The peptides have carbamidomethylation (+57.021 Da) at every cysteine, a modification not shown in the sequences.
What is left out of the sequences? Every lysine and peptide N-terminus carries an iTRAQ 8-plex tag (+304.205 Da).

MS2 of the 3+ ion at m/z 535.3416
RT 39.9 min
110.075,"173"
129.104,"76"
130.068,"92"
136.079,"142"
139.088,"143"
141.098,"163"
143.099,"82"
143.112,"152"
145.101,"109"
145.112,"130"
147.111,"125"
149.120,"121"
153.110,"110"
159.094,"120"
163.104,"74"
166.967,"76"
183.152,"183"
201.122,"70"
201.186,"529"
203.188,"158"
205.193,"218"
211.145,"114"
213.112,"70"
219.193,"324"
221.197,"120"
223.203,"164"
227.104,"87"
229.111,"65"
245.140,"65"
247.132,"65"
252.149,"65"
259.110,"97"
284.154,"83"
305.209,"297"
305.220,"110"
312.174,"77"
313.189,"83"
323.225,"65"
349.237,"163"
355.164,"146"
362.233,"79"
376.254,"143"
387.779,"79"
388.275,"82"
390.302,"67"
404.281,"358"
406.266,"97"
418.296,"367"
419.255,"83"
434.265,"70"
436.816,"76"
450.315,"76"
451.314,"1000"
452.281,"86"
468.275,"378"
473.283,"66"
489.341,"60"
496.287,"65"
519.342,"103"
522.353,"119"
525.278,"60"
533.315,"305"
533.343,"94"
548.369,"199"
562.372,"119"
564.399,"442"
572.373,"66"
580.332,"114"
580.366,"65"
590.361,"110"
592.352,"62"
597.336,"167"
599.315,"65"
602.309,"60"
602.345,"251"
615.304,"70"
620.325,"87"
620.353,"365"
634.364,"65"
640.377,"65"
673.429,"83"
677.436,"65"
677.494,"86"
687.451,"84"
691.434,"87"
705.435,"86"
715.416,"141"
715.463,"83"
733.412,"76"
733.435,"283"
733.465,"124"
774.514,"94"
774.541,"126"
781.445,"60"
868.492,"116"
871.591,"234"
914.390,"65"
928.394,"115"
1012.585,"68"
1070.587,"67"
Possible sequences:
#1 LDSLPPIIK: 99%
Chemical formula: C61[13C]14H130N16[15N]2O19
Theoretical neutral mass: 1603.0170 Da
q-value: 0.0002
From protein: Nucleoporin 37 (NUP37, A0ABI8A0F8)
Location: 109-117
Organism: Felis catus
Peak labels:
- 451.314: y1
- 564.399: y2
- 677.494: y3
- 774.541: y4
- 387.779: y4 2+
- 871.591: y5
- 418.296: b1
- 533.315: b2
- 620.353: b3
- 733.435: b4
- 602.345: b3-H2O
- 715.416: b4-H2O
- 390.302: a1
- 592.352: a3
- 305.209: intact tag

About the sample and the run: Organism: Felis catus. Sample details: time: 7 days post-infection. Cleavage enzyme: trypsin. Instrument | TripleTOF 5600.